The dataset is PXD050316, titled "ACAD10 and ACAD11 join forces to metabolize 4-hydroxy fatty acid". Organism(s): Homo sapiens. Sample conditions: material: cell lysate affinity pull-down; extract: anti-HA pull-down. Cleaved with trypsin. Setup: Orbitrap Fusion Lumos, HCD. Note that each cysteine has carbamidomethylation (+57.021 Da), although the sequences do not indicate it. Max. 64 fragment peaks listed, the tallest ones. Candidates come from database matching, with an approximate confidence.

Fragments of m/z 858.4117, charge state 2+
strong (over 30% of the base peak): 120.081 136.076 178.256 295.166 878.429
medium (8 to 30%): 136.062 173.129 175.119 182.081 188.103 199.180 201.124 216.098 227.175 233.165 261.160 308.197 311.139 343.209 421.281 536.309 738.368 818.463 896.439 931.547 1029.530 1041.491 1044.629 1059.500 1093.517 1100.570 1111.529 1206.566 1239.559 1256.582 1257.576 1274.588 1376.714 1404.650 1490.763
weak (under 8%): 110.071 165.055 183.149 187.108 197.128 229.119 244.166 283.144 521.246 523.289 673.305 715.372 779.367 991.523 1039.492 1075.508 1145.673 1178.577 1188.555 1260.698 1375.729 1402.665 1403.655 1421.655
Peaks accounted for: 182.081 = y(1) +Y, 295.166 = y(2) +L, 216.098 = b(2) +NT, 523.289 = b(5) +PPI, 1111.529 = b(11), 1274.588 = b(12) +Y, 1421.655 = b(13) +F, 1093.517 = b(11)-H2O, 1256.582 = b(12)-H2O, 1257.576 = b(12)-NH3, 188.103 = a(2), 308.197 = int PPI, 421.281 = int PPIL, 536.309 = int PPILD, 120.081 = imm. F, 136.076 = imm. Y
ID: NTPPILDSDGTYFLY
Posterior probability: 99%
Modifications: none
Formula: C80H114N16O26
Precursor mass error: -0.1 ppm
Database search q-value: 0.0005
Neutral mass: 1714.809 Da
Order taken from the database: N1-T2, P3-I5, L6-T11